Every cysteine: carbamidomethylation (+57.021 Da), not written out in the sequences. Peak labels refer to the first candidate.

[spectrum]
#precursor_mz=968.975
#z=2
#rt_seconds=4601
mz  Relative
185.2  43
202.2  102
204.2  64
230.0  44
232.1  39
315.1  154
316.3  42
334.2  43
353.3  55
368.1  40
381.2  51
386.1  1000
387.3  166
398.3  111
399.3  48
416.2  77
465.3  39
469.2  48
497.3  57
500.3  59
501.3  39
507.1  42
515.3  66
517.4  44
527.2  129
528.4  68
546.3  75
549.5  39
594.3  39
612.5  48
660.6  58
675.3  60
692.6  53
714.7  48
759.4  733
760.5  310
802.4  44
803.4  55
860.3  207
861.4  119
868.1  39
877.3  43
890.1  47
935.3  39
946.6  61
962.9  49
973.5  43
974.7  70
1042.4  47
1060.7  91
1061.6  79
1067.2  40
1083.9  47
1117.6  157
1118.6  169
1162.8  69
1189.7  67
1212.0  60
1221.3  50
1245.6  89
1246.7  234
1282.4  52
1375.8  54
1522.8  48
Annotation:
185.2  b2-17
202.2  b2
232.1  y2
315.1  b3
386.1  y4
387.3  y4 13C
398.3  b4-18
416.2  b4
497.3  y5-18
515.3  y5
546.3  b5-17
675.3  b6-17
759.4  y7
760.5  y7 13C
802.4  b8-18
803.4  b8-17
860.3  y8 or b9-17
877.3  b9
973.5  y9
1060.7  y10
1117.6  y11
1245.6  y13
Possible sequences:
#1 SNLTFEGAGSLTPFEPGGR	0.99
Modified residues: none; Molecular formula: C85H129N23O29; Calculated monoisotopic mass: 1935.9327 Da; Intensity explained: 59%; Backbone bonds with an ion: 11 of 18; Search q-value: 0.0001; Source protein: Transketolase (tkt, A0AAX3WE77); Order taken from the database: S1-N2, F5-E6, G7-A8, L11-T12, P13-F14, P16-G17, G18-R19

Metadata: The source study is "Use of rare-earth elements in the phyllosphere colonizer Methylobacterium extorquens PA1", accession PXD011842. Source species: Methylorubrum extorquens PA1. Recorded for this sample: strain: PA1; material: bacterial cells; setting: in planta (Arabidopsis thaliana phyllosphere). The proteins had been digested by trypsin. Instrument: Orbitrap Fusion, HCD. Fragment m/z values are accurate only to about 0.5.